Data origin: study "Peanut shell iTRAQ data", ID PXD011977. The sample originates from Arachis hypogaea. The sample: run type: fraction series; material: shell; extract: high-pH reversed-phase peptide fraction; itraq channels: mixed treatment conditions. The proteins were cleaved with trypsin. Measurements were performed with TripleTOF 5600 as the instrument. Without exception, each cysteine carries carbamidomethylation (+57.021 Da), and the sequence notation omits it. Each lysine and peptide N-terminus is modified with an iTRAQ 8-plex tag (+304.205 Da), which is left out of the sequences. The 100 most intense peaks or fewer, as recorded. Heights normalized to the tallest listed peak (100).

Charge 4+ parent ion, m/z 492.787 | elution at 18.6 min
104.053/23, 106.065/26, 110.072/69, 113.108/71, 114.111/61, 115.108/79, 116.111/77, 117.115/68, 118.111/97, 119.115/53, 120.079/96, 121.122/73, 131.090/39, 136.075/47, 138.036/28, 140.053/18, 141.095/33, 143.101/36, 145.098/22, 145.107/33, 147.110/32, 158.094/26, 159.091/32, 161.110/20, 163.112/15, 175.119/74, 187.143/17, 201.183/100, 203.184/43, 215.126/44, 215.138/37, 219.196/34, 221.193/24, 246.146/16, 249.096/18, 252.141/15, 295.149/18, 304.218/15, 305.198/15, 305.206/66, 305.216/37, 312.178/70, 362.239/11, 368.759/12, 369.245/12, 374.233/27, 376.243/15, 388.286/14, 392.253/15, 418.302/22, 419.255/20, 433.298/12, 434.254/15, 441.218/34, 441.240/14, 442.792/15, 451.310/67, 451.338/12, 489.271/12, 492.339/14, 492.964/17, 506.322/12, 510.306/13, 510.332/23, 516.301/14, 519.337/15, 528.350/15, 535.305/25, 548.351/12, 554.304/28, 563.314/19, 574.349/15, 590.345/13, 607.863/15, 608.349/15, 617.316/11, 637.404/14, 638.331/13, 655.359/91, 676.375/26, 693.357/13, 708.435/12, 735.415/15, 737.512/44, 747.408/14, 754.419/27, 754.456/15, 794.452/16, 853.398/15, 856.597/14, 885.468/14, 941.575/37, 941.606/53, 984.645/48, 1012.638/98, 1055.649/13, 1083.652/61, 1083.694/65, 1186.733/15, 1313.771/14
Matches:
- KFGAAMVTLEHR [0.99]
Monoisotopic mass: 1967.1236 Da; Intensity explained: 46%; Measured neutral mass: 1967.119 Da
Labelled peaks: 104.05 imm. M, 110.07 imm. H, 113.11 reporter ion, 114.11 reporter ion, 115.11 reporter ion, 116.11 reporter ion, 117.12 reporter ion, 118.11 reporter ion, 119.12 reporter ion, 121.12 reporter ion, 158.09 y1-NH3, 175.12 y1, 252.14 y6^3+, 295.15 y2-NH3, 312.18 y2, 441.22 y3, 442.79 b2^2+, 554.30 y4, 607.86 b6^2+, 638.33 y5-NH3, 655.36 y5, 737.51 b1, 754.42 y6, 856.60 a2, 885.47 y7, 941.61 b3, 984.65 a4, 1012.64 b4, 1083.69 b5, 1313.77 b7